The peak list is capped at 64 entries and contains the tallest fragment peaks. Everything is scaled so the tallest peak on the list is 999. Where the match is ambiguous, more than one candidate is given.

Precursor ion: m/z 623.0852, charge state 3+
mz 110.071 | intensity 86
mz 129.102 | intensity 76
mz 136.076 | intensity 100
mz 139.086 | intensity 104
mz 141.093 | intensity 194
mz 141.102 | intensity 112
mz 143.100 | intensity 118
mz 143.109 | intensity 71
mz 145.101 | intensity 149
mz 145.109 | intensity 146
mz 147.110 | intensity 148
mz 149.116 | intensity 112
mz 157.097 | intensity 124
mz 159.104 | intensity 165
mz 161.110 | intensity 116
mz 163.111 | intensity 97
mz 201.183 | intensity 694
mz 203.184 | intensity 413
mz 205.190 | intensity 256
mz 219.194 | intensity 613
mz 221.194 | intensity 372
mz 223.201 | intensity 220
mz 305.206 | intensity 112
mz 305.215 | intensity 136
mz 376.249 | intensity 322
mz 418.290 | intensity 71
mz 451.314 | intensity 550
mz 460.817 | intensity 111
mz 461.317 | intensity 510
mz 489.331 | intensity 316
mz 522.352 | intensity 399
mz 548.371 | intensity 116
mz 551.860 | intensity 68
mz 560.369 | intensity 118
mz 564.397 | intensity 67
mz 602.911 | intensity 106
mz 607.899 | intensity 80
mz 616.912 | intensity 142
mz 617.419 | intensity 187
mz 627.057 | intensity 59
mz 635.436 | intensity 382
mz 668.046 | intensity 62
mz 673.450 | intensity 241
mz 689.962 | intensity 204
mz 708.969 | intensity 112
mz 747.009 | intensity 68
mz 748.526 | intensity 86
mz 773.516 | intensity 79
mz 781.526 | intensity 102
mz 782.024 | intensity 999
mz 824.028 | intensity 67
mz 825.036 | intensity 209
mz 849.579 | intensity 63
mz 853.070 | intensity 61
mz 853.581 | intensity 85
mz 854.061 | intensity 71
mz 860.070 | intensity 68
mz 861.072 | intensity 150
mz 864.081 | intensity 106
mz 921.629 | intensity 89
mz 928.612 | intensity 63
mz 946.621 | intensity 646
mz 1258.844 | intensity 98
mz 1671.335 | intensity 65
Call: (+304.21)-AIK(+304.21)PTILAK(+304.21) (confidence 99%)
Monoisotopic mass: 1866.2434 Da; Explained intensity: 38%
Annotated peaks:
m/z 451.314: y1
m/z 522.352: y2
m/z 635.436: y3
m/z 748.526: y4
m/z 946.621: y6
m/z 689.962: y7²⁺
m/z 376.249: b1
m/z 489.331: b2
m/z 921.629: b3
m/z 461.317: b3²⁺
m/z 560.369: b5²⁺
m/z 616.912: b6²⁺
m/z 673.450: b7²⁺
m/z 708.969: b8²⁺
m/z 617.419: y3-H2O
m/z 928.612: y6-H2O
m/z 551.860: b5-NH3²⁺
m/z 607.899: b6-H2O²⁺
m/z 305.215: whole tag

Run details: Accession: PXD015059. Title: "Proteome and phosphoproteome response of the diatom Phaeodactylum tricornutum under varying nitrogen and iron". This one is from Phaeodactylum tricornutum. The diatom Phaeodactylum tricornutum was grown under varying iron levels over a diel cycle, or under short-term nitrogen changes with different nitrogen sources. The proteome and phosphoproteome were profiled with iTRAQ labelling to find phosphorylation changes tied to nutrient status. Run on LTQ Orbitrap Velos.